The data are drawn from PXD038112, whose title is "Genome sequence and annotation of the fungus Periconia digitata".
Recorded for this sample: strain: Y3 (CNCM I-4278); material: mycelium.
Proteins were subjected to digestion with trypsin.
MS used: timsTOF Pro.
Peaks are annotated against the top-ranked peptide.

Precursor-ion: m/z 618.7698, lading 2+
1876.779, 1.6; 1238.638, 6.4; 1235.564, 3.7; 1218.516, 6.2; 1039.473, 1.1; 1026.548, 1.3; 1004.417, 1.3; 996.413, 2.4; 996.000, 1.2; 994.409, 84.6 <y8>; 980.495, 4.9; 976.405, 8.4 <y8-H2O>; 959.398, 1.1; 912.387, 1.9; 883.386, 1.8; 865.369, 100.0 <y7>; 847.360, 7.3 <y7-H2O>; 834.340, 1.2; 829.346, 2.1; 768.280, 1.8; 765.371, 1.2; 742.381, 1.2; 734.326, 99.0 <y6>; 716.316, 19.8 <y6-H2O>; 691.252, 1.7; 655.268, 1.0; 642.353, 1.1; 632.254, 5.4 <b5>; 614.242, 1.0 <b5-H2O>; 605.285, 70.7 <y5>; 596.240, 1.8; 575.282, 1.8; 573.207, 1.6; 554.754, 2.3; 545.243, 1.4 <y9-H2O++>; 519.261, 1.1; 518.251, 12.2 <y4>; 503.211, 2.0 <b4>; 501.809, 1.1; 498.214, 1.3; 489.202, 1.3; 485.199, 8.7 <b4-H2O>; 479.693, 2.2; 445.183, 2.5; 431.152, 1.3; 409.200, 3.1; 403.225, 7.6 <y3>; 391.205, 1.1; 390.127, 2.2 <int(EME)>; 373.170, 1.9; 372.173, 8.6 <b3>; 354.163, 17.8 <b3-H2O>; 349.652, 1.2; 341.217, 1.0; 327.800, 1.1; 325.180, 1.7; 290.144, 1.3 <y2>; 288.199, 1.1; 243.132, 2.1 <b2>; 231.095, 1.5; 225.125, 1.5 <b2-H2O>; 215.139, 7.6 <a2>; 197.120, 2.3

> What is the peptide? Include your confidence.
ELEMESDLDR
Estimated confidence: very strong

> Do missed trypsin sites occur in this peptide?
None.

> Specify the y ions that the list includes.
y2, y3, y4, y5, y6, y7 and y8.